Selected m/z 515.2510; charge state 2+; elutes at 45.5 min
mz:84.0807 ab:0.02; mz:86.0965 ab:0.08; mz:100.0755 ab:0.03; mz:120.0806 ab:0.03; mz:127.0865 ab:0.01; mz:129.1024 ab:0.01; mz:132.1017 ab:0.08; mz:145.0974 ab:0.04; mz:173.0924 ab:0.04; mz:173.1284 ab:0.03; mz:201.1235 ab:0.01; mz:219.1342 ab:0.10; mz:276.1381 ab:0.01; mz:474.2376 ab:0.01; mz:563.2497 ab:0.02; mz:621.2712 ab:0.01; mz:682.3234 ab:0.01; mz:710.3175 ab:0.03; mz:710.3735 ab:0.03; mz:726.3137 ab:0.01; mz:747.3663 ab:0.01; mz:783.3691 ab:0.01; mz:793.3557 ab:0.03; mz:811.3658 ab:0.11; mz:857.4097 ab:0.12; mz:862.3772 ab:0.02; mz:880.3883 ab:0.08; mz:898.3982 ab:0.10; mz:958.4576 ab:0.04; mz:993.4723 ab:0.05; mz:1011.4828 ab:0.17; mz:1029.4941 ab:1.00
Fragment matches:
1029.4941,p
857.4097,y7
811.3658,b7
219.1342,y2
898.3982,b8
132.1017,y1
86.0965,immonium L/I
880.3883,b8-H2O
958.4576,y8
173.0924,b2
145.0974,a2
120.0806,immonium F
710.3175,b6
793.3557,b7-H2O
710.3735,y6
84.0807,immonium K-NH3
563.2497,b5
201.1235,y2-H2O
747.3663,b7-CH4SO
783.3691,a7
682.3234,a6
Proposed peptide: ATM[Oxidation]KDFTSL (0.99)
Mods: oxidation on M3; Explained intensity: 85%; Protein: Cyclin-F (CCNF, P41002); Location: 321-329; Neutral mass: 1028.487 Da; Order not fixed by the main ion series: K4-D5

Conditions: Taxonomy: Homo sapiens. Sample conditions: run type: fraction series; strain: SK-N-MC expressing HLA-A*02:01; material: cells; health: Ewing sarcoma; treatment: untreated; extract: HLA class I peptides (bb7.2 immunoprecipitation); fraction: 1. Enzyme: none (no digestion step). Instrument for these spectra: Orbitrap Fusion.